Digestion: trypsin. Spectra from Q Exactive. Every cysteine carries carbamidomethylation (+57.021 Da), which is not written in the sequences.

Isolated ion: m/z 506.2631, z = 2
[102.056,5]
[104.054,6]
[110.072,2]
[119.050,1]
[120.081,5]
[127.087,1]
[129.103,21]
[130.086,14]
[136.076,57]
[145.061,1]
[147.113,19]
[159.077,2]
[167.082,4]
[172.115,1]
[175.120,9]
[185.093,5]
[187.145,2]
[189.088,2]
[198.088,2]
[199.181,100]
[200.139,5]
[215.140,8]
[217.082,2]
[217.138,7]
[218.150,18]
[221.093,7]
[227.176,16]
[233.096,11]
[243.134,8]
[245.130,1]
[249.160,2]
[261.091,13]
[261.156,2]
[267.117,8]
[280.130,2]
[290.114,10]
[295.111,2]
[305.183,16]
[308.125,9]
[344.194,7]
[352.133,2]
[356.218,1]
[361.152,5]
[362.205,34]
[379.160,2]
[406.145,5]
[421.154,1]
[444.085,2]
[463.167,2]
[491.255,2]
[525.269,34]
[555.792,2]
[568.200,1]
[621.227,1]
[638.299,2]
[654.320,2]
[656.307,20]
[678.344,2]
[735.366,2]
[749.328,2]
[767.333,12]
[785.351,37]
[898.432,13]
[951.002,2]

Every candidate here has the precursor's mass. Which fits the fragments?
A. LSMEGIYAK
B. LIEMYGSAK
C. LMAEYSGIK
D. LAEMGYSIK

The answer is B.

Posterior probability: 99%
Annotated peaks: immonium E 102.06 | immonium M 104.05 | y1-H2O 129.10 | y1-NH3 130.09 | immonium Y 136.08 | internal-GS 145.06 | y1 147.11 | internal-SA 159.08 | a2 199.18 | y2-H2O 200.14 | internal-IE-CO 215.14 | y2 218.15 | internal-YG 221.09 | b2 227.18 | internal-EM-CO 233.10 | internal-IE 243.13 | internal-EM 261.09 | internal-MY-CO 267.12 | internal-YGS-H2O 290.11 | internal-MY 295.11 | y3 305.18 | internal-YGS 308.13 | y4-H2O 344.19 | internal-MYG 352.13 | b3 356.22 | y4 362.21 | internal-YGSA 379.16 | y5 525.27 | y6-H2O 638.30 | y6 656.31 | y7 785.35 | y8 898.43